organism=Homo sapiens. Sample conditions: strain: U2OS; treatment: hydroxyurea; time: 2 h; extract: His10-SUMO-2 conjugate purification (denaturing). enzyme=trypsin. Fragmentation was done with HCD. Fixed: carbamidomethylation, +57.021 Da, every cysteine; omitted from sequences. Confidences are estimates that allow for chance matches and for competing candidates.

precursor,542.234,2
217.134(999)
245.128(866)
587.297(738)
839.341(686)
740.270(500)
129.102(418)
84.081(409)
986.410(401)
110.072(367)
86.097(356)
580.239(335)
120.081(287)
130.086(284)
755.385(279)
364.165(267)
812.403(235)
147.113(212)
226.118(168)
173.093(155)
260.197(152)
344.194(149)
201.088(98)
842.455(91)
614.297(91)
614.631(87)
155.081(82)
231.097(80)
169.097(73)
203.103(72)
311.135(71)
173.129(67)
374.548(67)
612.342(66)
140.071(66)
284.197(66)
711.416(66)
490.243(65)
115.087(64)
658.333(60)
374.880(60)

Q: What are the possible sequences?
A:
#1 PFVCSECGK, high, 99%

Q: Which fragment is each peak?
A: 147.113 is y_1, 364.165 is y_3, 580.239 is y_5, 740.270 is y_6, 839.341 is y_7, 986.410 is y_8, 245.128 is b_2, 344.194 is b_3, 129.102 is y_1-H2O, 130.086 is y_1-NH3, 217.134 is a_2, 84.081 is imm(K-NH3), 120.081 is imm(F)

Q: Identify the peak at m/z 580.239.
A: m/z 580.239 is identified as y_5, representing the last 5 residues (SECGK), charge 1+.

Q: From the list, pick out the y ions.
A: y1, y3, y5, y6, y7 and y8.

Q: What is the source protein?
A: Zinc finger protein 793 (ZNF793, Q6ZN11), residues 310 to 318 (shared; other genes: 2).